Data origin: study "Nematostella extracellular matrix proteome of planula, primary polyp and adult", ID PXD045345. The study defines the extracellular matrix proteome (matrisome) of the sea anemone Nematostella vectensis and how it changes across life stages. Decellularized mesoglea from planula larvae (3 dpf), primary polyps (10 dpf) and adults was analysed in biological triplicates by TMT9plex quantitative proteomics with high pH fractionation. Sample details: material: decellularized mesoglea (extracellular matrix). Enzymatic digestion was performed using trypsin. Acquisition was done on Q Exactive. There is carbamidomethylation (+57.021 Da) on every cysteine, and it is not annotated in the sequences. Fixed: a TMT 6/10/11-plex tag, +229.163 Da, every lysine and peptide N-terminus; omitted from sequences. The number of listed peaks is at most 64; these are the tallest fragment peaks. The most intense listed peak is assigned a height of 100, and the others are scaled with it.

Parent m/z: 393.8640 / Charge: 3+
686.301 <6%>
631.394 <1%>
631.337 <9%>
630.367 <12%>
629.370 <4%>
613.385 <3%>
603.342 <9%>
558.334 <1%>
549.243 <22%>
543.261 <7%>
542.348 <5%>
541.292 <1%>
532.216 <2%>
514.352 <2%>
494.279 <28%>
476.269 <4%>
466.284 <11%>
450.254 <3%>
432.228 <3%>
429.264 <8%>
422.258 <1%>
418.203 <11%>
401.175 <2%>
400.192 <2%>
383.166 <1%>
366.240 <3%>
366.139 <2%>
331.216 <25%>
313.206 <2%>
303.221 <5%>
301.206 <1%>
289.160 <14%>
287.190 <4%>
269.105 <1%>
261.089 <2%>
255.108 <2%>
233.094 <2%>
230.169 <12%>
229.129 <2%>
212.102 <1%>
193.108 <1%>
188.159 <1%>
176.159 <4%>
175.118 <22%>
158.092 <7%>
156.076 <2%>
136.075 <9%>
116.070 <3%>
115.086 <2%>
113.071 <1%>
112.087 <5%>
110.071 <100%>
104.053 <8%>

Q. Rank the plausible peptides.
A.
1. TYHMENR [confident, 99%]

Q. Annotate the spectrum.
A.
ion	m/z
Imm-M	104.053
Imm-H	110.071
Imm-R-NH3	112.087
Imm-Y	136.075
y1-NH3	158.092
y1	175.118
whole tag	230.169
internal ME-CO	233.094
internal ME	261.089
internal HM	269.105
y2	289.160
a1	303.221
b1	331.216
y3-H2O	400.192
y3-NH3	401.175
y3	418.203
a2	466.284
b2-H2O	476.269
b2	494.279
y4-NH3	532.216
y4	549.243
a3	603.342
b3	631.337
y5	686.301

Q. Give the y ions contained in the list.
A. y1, y2, y3, y4 and y5.

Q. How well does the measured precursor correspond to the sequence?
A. Computed m/z 393.8641, giving -0.3 ppm error.